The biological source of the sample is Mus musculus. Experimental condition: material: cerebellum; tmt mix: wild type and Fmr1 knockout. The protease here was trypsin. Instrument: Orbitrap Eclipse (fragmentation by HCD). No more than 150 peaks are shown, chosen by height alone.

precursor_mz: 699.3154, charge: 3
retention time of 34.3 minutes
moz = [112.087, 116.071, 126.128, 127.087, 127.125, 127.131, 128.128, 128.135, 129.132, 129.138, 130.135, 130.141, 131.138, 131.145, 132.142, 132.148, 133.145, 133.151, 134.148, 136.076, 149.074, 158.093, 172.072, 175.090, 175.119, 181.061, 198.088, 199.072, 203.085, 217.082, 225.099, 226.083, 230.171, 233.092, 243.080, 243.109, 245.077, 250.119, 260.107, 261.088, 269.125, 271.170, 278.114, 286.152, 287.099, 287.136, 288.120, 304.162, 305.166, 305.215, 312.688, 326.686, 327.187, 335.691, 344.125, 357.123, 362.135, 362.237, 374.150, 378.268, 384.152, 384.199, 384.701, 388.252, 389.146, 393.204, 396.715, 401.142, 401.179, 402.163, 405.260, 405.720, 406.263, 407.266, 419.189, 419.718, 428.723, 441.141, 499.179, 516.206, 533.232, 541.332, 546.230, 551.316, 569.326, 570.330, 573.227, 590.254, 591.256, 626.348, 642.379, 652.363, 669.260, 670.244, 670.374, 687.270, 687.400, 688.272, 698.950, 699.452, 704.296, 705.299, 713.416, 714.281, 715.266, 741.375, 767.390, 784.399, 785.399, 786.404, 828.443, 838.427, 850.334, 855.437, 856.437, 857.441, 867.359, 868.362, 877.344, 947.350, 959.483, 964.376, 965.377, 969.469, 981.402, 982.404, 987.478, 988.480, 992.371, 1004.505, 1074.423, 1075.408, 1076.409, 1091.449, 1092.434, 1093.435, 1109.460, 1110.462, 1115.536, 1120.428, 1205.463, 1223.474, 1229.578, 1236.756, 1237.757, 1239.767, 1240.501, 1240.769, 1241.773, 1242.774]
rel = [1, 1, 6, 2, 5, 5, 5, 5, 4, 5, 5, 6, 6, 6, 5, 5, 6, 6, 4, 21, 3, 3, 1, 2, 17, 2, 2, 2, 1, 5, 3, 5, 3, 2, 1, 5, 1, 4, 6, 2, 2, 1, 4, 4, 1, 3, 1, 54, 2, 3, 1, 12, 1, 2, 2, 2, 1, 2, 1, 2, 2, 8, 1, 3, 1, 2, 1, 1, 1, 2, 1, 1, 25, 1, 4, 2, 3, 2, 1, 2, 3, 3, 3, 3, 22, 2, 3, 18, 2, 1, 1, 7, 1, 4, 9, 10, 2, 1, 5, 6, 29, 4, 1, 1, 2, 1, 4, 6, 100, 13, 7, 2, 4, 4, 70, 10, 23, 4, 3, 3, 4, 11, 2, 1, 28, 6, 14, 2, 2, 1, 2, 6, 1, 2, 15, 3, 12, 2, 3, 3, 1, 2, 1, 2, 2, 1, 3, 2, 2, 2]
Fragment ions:
imm. R-NH3 112.087
tag reporter 126.128
tag reporter 127.125
tag reporter 127.131
tag reporter 128.128
tag reporter 128.135
tag reporter 129.132
tag reporter 129.138
tag reporter 130.135
tag reporter 130.141
tag reporter 131.138
tag reporter 131.145
tag reporter 132.142
tag reporter 132.148
tag reporter 133.145
tag reporter 133.151
tag reporter 134.148
imm. Y 136.076
y1-NH3 158.093
int NG 172.072
int AM-CO 175.090
y1 175.119
int TD-H2O 199.072
int AM 203.085
int TD 217.082
int QN 243.109
int DE 245.077
int NY-CO 250.119
int MQ 260.107
int NY 278.114
y2-H2O 286.152
int GND 287.099
y2-NH3 287.136
int TDA 288.120
y2 304.162
y2 isotope 305.166
whole tag 305.215
int MQN 374.150
a1 378.268
int NGND 401.142
y3-H2O 401.179
y3-NH3 402.163
b1 406.263
b1 isotope 407.266
y3 419.189
y4-NH3 516.206
y4 533.232
a2 541.332
y9-H2O++ 546.230
b2-H2O 551.316
b2 569.326
b2 isotope 570.330
y5-NH3 573.227
y5 590.254
y5 isotope 591.256
a3 642.379
b3-H2O 652.363
b3 670.374
y6-NH3 687.270
y6-NH3 isotope 688.272
y6 704.296
y6 isotope 705.299
b4-H2O 767.390
b4 785.399
b4 isotope 786.404
a5 828.443
b5-H2O 838.427
y7-NH3 850.334
b5 856.437
b5 isotope 857.441
y7 867.359
y7 isotope 868.362
a6 959.483
y8-NH3 964.376
y8-NH3 isotope 965.377
b6-H2O 969.469
y8 981.402
y8 isotope 982.404
b6 987.478
b6 isotope 988.480
y9-H2O 1091.449
y9-NH3 1092.434
y9-NH3 isotope 1093.435
y9 1109.460
y9 isotope 1110.462
b7 1115.536
y10-NH3 1223.474
b8 1229.578
y10 1240.501
ID: [TMTpro]-TYTDAMQNYNGNDER
Assignment confidence: firm
Modified residues: a TMTpro tag on the N-terminus
Chemical formula: C80[13C]7H131N23[15N]2O33S
Calculated mass: 2094.9237 Da
Precursor mass error: +0.3 ppm
Cleavages seen: 14 of 14
Protein's organism: Mus musculus
Precursor neutral mass: 2094.924 Da